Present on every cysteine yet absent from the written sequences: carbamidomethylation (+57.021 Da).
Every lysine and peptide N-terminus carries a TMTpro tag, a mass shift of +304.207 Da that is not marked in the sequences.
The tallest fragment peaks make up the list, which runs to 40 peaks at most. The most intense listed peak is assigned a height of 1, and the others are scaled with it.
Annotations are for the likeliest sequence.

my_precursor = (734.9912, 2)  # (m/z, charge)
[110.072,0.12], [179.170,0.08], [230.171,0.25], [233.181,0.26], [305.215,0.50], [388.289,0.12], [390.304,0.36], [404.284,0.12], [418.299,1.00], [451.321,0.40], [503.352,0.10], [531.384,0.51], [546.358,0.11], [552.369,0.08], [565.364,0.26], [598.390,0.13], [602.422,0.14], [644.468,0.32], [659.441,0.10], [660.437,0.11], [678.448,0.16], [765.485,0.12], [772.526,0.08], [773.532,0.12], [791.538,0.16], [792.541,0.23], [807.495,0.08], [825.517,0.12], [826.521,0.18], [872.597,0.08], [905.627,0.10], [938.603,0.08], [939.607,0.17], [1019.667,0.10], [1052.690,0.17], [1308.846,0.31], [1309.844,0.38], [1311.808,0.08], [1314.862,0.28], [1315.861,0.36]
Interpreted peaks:
y1	451.321
y2	565.364
y3	678.448
y4	825.517
y5	938.603
b1	418.299
b2	531.384
b3	644.468
b4	791.538
y3-H2O	660.437
b4-H2O	773.532
a1	390.304
whole tag	305.215
Candidate: LILFLNK [50%] or IILFLNK [50%]
I/L variants: identical fragment masses.
Neutral mass: 1467.968 Da

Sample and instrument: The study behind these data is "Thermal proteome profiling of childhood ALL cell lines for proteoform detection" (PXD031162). The sample is from Homo sapiens. Recorded for this sample: material: cells; health: childhood B cell precursor acute lymphoblastic leukemia; extract: soluble protein after heat treatment; fraction: 56. The enzyme used for digestion was trypsin. Acquisition details: instrument Q Exactive HF, fragmentation HCD.